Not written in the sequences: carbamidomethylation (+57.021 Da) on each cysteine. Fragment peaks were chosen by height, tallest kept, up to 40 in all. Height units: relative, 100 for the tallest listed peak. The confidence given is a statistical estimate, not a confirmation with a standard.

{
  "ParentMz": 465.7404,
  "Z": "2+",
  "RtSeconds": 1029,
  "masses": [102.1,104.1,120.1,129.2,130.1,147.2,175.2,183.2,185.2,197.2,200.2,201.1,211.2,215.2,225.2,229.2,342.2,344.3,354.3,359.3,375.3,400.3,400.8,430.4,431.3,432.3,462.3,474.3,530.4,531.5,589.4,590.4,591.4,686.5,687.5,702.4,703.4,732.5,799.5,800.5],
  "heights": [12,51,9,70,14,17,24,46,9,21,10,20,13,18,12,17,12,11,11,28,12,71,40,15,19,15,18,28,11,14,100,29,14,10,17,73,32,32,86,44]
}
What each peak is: 175.2 = y1, 359.3 = y3, 474.3 = y4, 589.4 = y5, 702.4 = y6, 799.5 = y7, 400.3 = y7++, 229.2 = b2, 342.2 = b3, 211.2 = b2-H2O, 201.1 = a2, 590.4 = y5 iso1, 703.4 = y6 iso1, 800.5 = y7 iso1
Top hit: MPIDDIAR - secure, 99%
Elemental formula: C39H67N11O13S
Theoretical neutral mass: 929.4641 Da
Intensity explained: 52%
Backbone bonds with an ion: 6 of 7
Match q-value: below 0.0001
Protein match: DNA polymerase (Nmar_0948, A9A2D3)
Precursor neutral mass: 929.466 Da
Residues the ladder does not order: I6-A7

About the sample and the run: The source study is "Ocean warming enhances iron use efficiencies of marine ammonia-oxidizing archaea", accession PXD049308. The sample was prepared from Nitrosopumilus maritimus SCM1. Recorded for this sample: strain: SCM1; material: whole cells; medium: trace metal clean medium with 1 mM ammonia. The enzyme used for digestion was trypsin. Instrument for these spectra: Orbitrap Fusion. Fragment tolerance: 0.5 m/z.